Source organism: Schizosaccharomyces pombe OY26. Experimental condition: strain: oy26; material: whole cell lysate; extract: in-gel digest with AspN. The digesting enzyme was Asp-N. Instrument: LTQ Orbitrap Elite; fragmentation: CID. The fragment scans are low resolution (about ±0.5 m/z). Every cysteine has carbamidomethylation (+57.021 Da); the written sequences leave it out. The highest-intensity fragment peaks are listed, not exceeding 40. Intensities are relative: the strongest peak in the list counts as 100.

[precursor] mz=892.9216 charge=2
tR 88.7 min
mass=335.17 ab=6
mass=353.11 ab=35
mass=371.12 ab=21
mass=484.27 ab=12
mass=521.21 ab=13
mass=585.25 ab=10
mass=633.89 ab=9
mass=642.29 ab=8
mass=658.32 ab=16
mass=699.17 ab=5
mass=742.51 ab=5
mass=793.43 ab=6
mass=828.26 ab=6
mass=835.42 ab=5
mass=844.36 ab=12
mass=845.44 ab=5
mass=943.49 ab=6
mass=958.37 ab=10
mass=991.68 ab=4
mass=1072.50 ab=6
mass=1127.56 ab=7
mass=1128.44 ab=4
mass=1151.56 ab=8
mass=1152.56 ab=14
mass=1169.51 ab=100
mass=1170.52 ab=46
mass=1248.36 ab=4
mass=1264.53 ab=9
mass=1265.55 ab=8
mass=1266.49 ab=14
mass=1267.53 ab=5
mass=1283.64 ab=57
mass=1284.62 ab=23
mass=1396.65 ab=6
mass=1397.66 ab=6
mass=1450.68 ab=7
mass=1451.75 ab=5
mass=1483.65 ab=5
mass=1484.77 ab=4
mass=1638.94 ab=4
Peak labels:
mz,ion
335.17,y3
371.12,b4-H2O
484.27,b5-H2O
521.21,y4
585.25,y9++
642.29,y10++
658.32,y5
742.51,y12++
828.26,y14++
844.36,y6
845.44,y6 iso1
958.37,y7
1072.50,y8
1127.56,b10
1128.44,b10 iso1
1151.56,y9-H2O
1152.56,y9-NH3
1169.51,y9
1170.52,y9 iso1
1264.53,b11
1266.49,y10-NH3
1267.53,y10-NH3 iso1
1283.64,y10
1284.62,y10 iso1
1396.65,y11
1397.66,y11 iso1
1450.68,b12
1451.75,b12 iso1
1483.65,y12
1484.77,y12 iso1
Proposed peptide: [+42.0106]-SATSINPNNWHWTSK
ID confidence: firm, 99%
PTMs: acetylation on the N-terminus; Molecular formula: C79H113N23O25; Calculated monoisotopic mass: 1783.8278 Da; Precursor mass error: +0.5 ppm; Explained intensity: 84%; Bonds covered: 11 of 14; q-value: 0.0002; Protein: Uncharacterized protein C1711.08 (SPBC1711.08, Q9P782); Position in protein: 2-16; Measured neutral mass: 1783.829 Da; Order taken from the database: A2-T3, T13-K15